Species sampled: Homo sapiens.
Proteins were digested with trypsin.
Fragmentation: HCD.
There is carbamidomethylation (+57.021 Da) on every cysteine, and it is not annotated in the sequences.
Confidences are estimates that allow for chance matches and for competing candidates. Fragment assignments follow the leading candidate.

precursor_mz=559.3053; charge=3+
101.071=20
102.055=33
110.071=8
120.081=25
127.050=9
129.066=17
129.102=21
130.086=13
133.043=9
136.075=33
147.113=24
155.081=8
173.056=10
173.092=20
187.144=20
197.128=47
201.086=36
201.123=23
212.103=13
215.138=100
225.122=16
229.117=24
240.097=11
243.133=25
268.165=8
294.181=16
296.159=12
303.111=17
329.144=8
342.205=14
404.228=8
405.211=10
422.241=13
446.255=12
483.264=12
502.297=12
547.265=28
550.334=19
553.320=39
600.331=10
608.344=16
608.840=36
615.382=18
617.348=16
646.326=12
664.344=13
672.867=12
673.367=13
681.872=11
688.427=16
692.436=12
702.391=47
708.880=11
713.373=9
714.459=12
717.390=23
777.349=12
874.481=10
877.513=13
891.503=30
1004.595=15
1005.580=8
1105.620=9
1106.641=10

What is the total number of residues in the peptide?
Peptide length = 14 residues.

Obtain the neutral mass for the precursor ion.
It is 1674.894 Da, since (m/z − 1.00728) × 3 gives that value.

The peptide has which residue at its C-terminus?
K = lysine.

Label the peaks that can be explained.
147.113 y1, 294.181 y2, 422.241 y3, 550.334 y4, 891.503 y7, 446.255 y7++, 1004.595 y8, 553.320 y9++, 617.348 y10++, 681.872 y11++, 717.390 y12++, 243.133 b2, 129.102 y1-H2O, 130.086 y1-NH3, 404.228 y3-H2O, 405.211 y3-NH3, 874.481 y7-NH3, 608.344 y10-H2O++, 608.840 y10-NH3++, 672.867 y11-H2O++, 708.880 y12-NH3++, 225.122 b2-H2O, 296.159 b3-H2O, 102.055 a1, 215.138 a2, 173.092 int AE-CO, 201.086 int AE, 329.144 int AEQ, 101.071 imm(Q), 120.081 imm(F), 673.367 y11-H2O++ 13C

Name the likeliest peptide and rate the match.
ELAEQTLNNIKQFK
Estimated confidence: 0.99
Competing matches: none close